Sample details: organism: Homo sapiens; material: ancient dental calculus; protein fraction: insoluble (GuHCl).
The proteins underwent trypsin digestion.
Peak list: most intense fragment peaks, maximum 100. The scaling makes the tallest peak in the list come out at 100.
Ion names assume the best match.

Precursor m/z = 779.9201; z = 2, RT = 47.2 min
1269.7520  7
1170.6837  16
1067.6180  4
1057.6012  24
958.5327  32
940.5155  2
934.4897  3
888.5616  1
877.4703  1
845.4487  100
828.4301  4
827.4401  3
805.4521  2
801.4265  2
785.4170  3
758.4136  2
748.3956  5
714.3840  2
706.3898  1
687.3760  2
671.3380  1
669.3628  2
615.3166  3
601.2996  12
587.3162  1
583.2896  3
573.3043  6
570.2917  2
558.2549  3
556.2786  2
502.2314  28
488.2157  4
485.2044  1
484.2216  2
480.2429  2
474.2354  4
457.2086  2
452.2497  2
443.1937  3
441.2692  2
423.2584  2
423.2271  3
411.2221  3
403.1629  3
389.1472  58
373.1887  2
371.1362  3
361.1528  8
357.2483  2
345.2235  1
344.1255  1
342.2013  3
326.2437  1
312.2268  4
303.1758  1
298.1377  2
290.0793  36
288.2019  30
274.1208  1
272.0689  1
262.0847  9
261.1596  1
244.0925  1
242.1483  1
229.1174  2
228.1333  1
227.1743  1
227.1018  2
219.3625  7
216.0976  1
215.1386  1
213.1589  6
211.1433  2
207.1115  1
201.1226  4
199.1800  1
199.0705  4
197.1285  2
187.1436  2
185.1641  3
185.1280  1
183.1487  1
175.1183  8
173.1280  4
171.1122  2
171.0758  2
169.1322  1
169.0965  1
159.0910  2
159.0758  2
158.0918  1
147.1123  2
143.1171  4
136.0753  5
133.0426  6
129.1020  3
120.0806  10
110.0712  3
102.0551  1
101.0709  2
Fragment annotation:
  175.1183 y1 +R
  288.2019 y2 +I
  748.3956 y6
  845.4487 y7 +P
  423.2271 y7²⁺
  958.5327 y8 +I
  1057.6012 y9 +V
  1170.6837 y10 +L
  1269.7520 y11 +V
  290.0793 b2 +C(+57.02)E
  389.1472 b3 +V
  502.2314 b4 +L
  601.2996 b5 +V
  714.3840 b6 +I
  158.0918 y1-NH3
  827.4401 y7-H2O
  828.4301 y7-NH3
  940.5155 y8-H2O
  272.0689 b2-H2O
  371.1362 b3-H2O
  484.2216 b4-H2O
  583.2896 b5-H2O
  133.0426 a1
  262.0847 a2
  361.1528 a3
  474.2354 a4
  573.3043 a5
  183.1487 internal IP-CO
  185.1641 internal VL-CO
  201.1226 internal EV-CO
  211.1433 internal IP
  213.1589 internal VL
  229.1174 internal EV
  312.2268 internal VLV
  326.2437 internal LVI
  342.2013 internal EVL
  441.2692 internal EVLV
  558.2549 internal PPFTD
  671.3380 internal PPFTDI
  102.0551 immonium E
  120.0806 immonium F
Top candidate: C(+57.02)EVLVIPPFTDIR (prob. 0.99)
Elemental formula: C71H115N17O20S
Calculated mass: 1557.8225 Da
Explained intensity: 79%
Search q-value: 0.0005